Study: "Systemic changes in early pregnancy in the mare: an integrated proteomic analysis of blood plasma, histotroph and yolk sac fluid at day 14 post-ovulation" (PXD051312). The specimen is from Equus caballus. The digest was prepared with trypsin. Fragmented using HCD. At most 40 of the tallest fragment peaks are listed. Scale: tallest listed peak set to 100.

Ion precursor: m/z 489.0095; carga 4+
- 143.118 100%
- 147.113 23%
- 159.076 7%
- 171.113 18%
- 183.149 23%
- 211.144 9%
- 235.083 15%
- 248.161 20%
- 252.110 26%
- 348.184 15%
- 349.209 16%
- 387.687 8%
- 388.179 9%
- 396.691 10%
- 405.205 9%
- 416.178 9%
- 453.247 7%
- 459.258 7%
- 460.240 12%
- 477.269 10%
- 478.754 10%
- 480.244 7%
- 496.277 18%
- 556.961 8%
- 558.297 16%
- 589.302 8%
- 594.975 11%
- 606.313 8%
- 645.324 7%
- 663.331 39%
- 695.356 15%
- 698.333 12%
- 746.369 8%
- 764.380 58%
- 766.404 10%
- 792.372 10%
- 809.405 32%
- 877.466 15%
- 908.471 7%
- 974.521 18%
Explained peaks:
143.118: a2
764.380: b7
663.331: y6
252.110: int(NH)
147.113: y1
183.149: int(PL-CO)
248.161: y2
974.521: y9
171.113: b2
349.209: y3
877.466: y8
460.240: y4-NH3
594.975: y16^3
478.754: y9-H2O^2
766.404: y14^2
477.269: y4
416.178: int(TGEQ)
211.144: int(PL)
746.369: b7-H2O
606.313: y5
556.961: y15^3
459.258: y4-H2O
645.324: y6-H2O
159.076: int(TG)
Likeliest peptide: AVNHGRESKPLTGEQTTK
Reliability: secure, 99%
Also possible: none close
Modified residues: none
Chemical formula: C81H137N27O29
Calculated mass: 1952.0076 Da
Bonds covered: 12 of 17
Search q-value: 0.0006
Termini: one end was not made by the enzyme
Order taken from the database: A1-V2, G5-E7, S8-K9, L11-T12